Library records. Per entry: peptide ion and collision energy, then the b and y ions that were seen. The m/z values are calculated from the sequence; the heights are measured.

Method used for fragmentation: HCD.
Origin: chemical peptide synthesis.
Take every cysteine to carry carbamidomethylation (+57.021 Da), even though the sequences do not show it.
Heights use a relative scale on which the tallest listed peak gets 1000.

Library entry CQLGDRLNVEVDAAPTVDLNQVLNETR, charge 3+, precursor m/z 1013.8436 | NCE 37
175.119   390 "y1"
276.167   380 "y2"
289.096   490 "b2"
402.181   190 "b3"
405.209   80 "y3"
479.232   310 "b8++"
519.252   340 "y4"
528.766   160 "b9++"
593.288   440 "b10++"
632.336   400 "y5"
642.822   60 "b11++"
700.335   200 "b12++"
730.330   130 "b6"
731.405   280 "y6"
843.414   60 "b7"
859.463   220 "y7"
957.457   310 "b8"
973.506   550 "y8"
1056.526   210 "b9"
1086.590   570 "y9"
1185.568   430 "b10"
1201.617   590 "y10"
1204.597   60 "b22++"
1284.636   70 "b11"
1300.686   220 "y11"
1399.663   520 "b12"
1401.733   280 "y12"
1470.701   160 "b13"
1498.786   1000 "y13"
1541.738   240 "b14"
1569.823   60 "y14"

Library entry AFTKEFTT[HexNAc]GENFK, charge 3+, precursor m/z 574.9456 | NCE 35
147.113   750 "y1"
219.113   1000 "b2"
294.181   650 "y2"
320.160   420 "b3"
408.224   580 "y3"
577.298   590 "b5"
594.288   740 "y5"
898.415   200 "y6"

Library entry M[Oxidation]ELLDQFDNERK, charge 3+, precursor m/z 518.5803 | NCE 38
147.113   60 "y1"
152.111   30 "y2++"
273.653   130 "y4++"
277.085   350 "b2"
303.214   300 "y2"
331.167   70 "y5++"
390.169   460 "b3"
404.701   110 "y6++"
432.257   190 "y3"
468.730   100 "y7++"
503.253   70 "b4"
526.244   230 "y8++"
546.299   790 "y4"
582.786   140 "y9++"
618.280   80 "b5"
639.328   40 "y10++"
661.326   1000 "y5"
746.339   20 "b6"
808.395   690 "y6"
936.453   200 "y7"
1051.480   300 "y8"
1164.564   70 "y9"

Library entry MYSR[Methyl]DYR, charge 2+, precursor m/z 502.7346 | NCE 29
175.119   50 "y1"
295.111   20 "b2"
338.182   1000 "y2"
453.209   10 "y3"
667.287   910 "b5"
830.350   20 "b6"

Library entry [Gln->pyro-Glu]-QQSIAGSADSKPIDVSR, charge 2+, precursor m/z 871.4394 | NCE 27
175.119   60 "y1"
240.098   60 "b2"
262.151   130 "y2"
327.130   270 "b3"
361.219   360 "y3"
440.214   510 "b4"
451.259   20 "y8++"
476.246   120 "y4"
511.251   400 "b5"
544.291   40 "y10++"
568.273   160 "b6"
587.807   90 "y11++"
589.330   40 "y5"
616.318   290 "y12++"
651.836   440 "y13++"
655.305   70 "b7"
686.383   1000 "y6"
708.378   120 "y14++"
726.342   20 "b8"
751.894   140 "y15++"
814.478   100 "y7"
841.369   40 "b9"
901.510   570 "y8"
928.401   50 "b10"
1016.537   250 "y9"
1087.574   220 "y10"
1153.548   10 "b12"
1174.606   140 "y11"
1231.628   490 "y12"
1266.632   20 "b13"
1302.665   360 "y13"
1381.659   120 "b14"
1415.749   10 "y14"
1480.728   20 "b15"
1567.760   10 "b16"

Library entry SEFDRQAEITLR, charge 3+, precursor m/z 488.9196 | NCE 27
175.119   20 "y1"
217.082   150 "b2"
288.203   10 "y2"
389.251   80 "y3"
493.791   60 "y8++"
502.335   100 "y4"
551.304   130 "y9++"
624.838   1000 "y10++"
631.377   60 "y5"
689.360   60 "y11++"
702.414   20 "y6"
763.337   10 "b6"
834.374   20 "b7"
963.417   30 "b8"